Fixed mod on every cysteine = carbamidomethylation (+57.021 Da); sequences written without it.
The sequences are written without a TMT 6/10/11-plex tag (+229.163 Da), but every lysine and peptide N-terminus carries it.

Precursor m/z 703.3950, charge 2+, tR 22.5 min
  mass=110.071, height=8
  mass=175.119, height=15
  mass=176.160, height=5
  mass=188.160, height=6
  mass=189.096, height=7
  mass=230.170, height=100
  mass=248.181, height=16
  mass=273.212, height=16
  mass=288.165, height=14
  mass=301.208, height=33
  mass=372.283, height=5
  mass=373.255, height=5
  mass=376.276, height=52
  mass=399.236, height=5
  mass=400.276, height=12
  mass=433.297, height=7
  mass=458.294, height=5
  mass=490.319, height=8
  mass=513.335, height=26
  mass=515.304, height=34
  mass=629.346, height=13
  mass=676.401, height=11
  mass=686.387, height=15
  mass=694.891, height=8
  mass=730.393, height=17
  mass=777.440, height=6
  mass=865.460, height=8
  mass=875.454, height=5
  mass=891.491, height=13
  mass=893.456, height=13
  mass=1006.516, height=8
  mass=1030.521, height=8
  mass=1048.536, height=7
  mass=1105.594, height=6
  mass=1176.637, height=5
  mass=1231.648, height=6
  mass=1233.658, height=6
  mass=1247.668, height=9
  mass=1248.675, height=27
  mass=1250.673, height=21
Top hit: AVDNTYHK
Certainty: 99%
Competing matches: none close
PTMs: only the fixed ones; Elemental formula: C57[13C]8H102N14[15N]2O18; Theoretical neutral mass: 1404.7767 Da; Explained intensity: 67%; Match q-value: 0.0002; Protein match: Targeting protein for Xklp2 (Tpx2, A2APB8); Location: 76-83; Organism: Mus musculus
Peak assignments: 376.276 y1; 513.335 y2; 676.401 y3; 777.440 y4; 891.491 y5; 1006.516 y6; 1105.594 y7; 301.208 b1; 400.276 b2; 515.304 b3; 629.346 b4; 730.393 b5; 893.456 b6; 1030.521 b7; 875.454 b6-H2O; 273.212 a1; 372.283 a2; 865.460 a6; 110.071 immonium H; 230.170 intact tag

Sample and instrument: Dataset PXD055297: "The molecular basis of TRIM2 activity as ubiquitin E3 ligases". Organisms in this study: Homo sapiens and Mus musculus. Experimental condition: method: TMT isobaric labelling, high pH reversed-phase fractionation, nanoLC-MS/MS DDA; fraction: fraction 10. Protease for the digest: trypsin. Fragmentation | HCD.